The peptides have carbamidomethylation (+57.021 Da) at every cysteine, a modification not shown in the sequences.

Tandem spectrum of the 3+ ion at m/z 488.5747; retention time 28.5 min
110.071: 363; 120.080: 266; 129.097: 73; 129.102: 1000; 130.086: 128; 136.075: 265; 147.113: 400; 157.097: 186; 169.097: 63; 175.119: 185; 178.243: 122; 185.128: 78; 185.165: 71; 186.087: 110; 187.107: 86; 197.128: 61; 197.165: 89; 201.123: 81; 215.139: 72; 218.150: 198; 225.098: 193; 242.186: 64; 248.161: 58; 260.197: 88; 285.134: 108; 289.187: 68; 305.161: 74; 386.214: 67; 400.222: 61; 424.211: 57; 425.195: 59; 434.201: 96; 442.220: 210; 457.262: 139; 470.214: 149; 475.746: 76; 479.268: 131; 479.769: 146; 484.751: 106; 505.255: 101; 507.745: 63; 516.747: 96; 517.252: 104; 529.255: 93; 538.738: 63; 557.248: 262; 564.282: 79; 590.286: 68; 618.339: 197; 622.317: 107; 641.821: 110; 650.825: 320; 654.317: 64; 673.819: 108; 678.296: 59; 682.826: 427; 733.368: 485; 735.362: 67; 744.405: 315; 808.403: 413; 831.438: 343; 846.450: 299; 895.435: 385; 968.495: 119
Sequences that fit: {"VGGAFHSPFM[Oxidation]QAAK": "99%"}
Modified residues: oxidation on M10
Calculated mass: 1462.7027 Da
Explained intensity: 60%
Bond coverage: 10 of 13
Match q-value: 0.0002
Observed mass: 1462.702 Da
Assigned peaks:
147.113 y(1)
218.150 y(2)
289.187 y(3)
564.282 y(5)
808.403 y(7)
895.435 y(8)
516.747 y(9)++
590.286 y(10)++
654.317 y(12)++
682.826 y(13)++
157.097 b(2)
130.086 y(1)-NH3
201.123 y(2)-NH3
400.222 y(4)-NH3
744.405 y(7)-CH4SO
831.438 y(8)-CH4SO
968.495 y(9)-CH4SO
484.751 y(9)-CH4SO++
507.745 y(9)-H2O++
622.317 y(12)-CH4SO++
650.825 y(13)-CH4SO++
673.819 y(13)-H2O++
735.362 b(8)-H2O
129.102 a(2)
186.087 int. GGA
225.098 int. HS
285.134 int. FH
110.071 H immonium
120.080 F immonium
517.252 y(9)++ isotope
Probable co-eluting peptide: KIDLGCIR [z=2] - y(1) 175.119, b(2) 242.186, y(4) 505.255, y(5) 618.339, y(6) 733.368, y(7) 846.450

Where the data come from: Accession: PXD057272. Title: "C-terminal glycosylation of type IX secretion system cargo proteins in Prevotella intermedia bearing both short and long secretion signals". Sample organism: Prevotella intermedia ATCC 25611 = DSM 20706. The study characterises C-terminal glycosylation and signal cleavage of type IX secretion system cargo proteins in Prevotella intermedia, which carry short or long C-terminal signal domains. Membrane and outer membrane vesicle fractions were partially deglycosylated, separated by SDS-PAGE into gel segments and analysed by LC-MS/MS; culture fluid proteins below 10 kDa were analysed to locate cleavage sites. Sample details: strain: ATCC 25611; medium: brain-heart infusion and tryptic soy broth with hemin, vitamin K and cysteine; time: 24 h growth. Proteolysis was carried out with trypsin. Instrument: Orbitrap Fusion Lumos.